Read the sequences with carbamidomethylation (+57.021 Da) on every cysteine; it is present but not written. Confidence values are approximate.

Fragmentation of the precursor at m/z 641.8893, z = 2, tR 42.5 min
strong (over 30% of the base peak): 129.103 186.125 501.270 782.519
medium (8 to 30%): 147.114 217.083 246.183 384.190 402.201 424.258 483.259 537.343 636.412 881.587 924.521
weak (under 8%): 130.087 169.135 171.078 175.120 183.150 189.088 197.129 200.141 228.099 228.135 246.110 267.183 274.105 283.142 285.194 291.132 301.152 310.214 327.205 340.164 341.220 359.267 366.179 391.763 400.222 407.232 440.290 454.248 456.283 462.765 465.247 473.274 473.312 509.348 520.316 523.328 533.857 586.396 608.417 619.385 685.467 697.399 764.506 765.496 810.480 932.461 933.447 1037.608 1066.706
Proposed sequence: TDGKVPVINIVK
Estimated probability: 0.99
Modified residues: none
Elemental formula: C58H103N15O17
Taxon: Trichoplusia ni
Termini: one end was not made by the enzyme
Order not shown by the fragments: T1-D2
Peak annotations: y1 (147.11); y2 (246.18); y3 (359.27); y4 (473.31); y5 (586.40); y6 (685.47); y7 (782.52); y7^2 (391.76); y8 (881.59); y10 (1066.71); y10^2 (533.86); b2 (217.08); b3 (274.11); b4 (402.20); b5 (501.27); b7 (697.40); b8 (810.48); b9 (924.52); b9^2 (462.77); b10 (1037.61); y1-H2O (129.10); y1-NH3 (130.09); y4-NH3 (456.28); y7-NH3 (765.50); b4-H2O (384.19); b5-H2O (483.26); b9-NH3^2 (454.25); a2 (189.09); a3 (246.11); a5 (473.27); int. VP-CO (169.14); int. GK (186.13); int. VP (197.13); int. IN-CO (200.14); int. IN (228.14); int. GKV (285.19); int. DGK (301.15); int. PVI (310.21); int. VIN (327.21); int. INI (341.22); int. DGKV (400.22); int. PVIN (424.26); int. VINI (440.29); int. PVINI (537.34); int. PVINIV (636.41)

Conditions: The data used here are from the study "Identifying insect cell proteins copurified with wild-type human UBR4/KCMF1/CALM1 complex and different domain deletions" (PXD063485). Sample from Trichoplusia ni. The sample: strain: High Five cells; material: purified recombinant human UBR4/KCMF1/CALM1 complex with copurified insect proteins; extract: HisTrap affinity and size-exclusion purification. Enzyme used for proteolysis: trypsin. MS2 spectra: HCD, acquired on Orbitrap Exploris 480.